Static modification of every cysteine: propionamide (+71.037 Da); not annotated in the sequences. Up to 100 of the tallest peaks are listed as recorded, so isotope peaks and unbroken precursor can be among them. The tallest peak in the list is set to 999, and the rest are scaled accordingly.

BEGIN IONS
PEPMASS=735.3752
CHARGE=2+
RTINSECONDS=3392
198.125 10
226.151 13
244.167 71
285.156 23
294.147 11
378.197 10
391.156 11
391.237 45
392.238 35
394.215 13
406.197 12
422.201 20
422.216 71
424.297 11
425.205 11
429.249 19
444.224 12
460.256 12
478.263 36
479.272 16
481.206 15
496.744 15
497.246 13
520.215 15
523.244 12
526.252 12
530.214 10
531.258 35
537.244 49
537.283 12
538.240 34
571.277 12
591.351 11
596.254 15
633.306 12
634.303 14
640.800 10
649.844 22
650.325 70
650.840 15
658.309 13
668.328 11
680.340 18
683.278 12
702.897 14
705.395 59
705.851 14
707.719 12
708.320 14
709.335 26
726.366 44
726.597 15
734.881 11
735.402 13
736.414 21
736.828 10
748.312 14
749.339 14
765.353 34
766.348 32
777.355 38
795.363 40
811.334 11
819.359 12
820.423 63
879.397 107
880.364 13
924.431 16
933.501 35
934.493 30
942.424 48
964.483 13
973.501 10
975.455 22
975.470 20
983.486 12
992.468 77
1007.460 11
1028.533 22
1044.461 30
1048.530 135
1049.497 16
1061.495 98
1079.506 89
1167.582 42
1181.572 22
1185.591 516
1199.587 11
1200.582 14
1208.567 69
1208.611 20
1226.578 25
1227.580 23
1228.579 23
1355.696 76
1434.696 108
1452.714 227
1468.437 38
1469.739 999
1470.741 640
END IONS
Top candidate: NGIHDLDNISFPK, 99%
Theoretical neutral mass: 1468.7310 Da
Precursor mass error: +3.3 ppm
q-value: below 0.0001
Protein: Proteasome subunit beta type-2 (PSMB2, P49721)
Taxon: Homo sapiens
Measured neutral mass: 1468.736 Da
Order taken from the database: P12-K13
Peak identities: y2 (244.167), b3 (285.156), y3 (391.237), b4 (422.216), y4-H2O (460.256), y4 (478.263), internal-HDLD (481.206), b9^2+ (496.744), b9^2+ 13C (497.246), b5-NH3 (520.215), b10-H2O^2+ (531.258), b5 (537.244), y5 (591.351), b6-NH3 (633.306), y11^2+ (649.844), b6 (650.325), y6 (705.395), p-H2O^2+ (726.366), b7 (765.353), y7 (820.423), b8 (879.397), y8 (933.501), a9 (964.483), b9-NH3 (975.455), b9 (992.468), y9 (1048.530), b10-H2O (1061.495), b10 (1079.506), y10-H2O (1167.582), y10 (1185.591), b11-H2O (1208.567), b11 (1226.578), b11 13C (1227.580), b11 13C2 (1228.579), y12 (1355.696), p (1469.739), p 13C (1470.741)

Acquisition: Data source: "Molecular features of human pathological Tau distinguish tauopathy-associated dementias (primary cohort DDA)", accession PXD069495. Sample source (organism): Homo sapiens. Proteins were digested with trypsin. Measurements were performed with timsTOF Pro as the instrument.